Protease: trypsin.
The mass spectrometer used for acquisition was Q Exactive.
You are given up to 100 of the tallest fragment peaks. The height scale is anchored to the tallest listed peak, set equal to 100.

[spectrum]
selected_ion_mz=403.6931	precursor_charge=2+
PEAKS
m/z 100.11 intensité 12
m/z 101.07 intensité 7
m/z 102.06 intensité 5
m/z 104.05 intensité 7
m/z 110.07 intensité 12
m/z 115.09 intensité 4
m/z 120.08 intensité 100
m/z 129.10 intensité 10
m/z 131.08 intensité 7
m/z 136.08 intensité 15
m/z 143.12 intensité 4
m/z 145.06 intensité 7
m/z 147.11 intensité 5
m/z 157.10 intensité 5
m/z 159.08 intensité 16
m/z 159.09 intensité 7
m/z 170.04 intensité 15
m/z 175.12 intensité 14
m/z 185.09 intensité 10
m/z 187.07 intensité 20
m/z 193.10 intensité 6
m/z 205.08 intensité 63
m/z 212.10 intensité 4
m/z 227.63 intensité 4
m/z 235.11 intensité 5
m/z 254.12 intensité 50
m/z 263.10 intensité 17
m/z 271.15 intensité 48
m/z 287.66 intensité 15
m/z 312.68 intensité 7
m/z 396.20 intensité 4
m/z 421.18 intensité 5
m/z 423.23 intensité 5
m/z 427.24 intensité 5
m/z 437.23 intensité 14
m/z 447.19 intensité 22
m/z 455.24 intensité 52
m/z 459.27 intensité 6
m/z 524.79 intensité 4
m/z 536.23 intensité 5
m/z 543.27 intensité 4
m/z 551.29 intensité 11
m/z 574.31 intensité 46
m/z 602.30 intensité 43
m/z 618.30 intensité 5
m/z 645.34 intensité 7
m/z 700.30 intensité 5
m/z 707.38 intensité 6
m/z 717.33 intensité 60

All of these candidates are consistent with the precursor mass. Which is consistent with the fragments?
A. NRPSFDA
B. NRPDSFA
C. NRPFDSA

A: NRPSFDA.

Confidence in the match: fairly high, 85%
Interpreted peaks:
m/z 205.08: y2
m/z 536.23: y5
m/z 271.15: b2
m/z 455.24: b4
m/z 602.30: b5
m/z 717.33: b6
m/z 187.07: y2-H2O
m/z 254.12: b2-NH3
m/z 437.23: b4-H2O
m/z 700.30: b6-NH3
m/z 427.24: a4
m/z 574.31: a5
m/z 157.10: internal-PS-CO
m/z 185.09: internal-PS
m/z 235.11: internal-SF
m/z 263.10: internal-FD
m/z 447.19: internal-PSFD
m/z 120.08: immonium F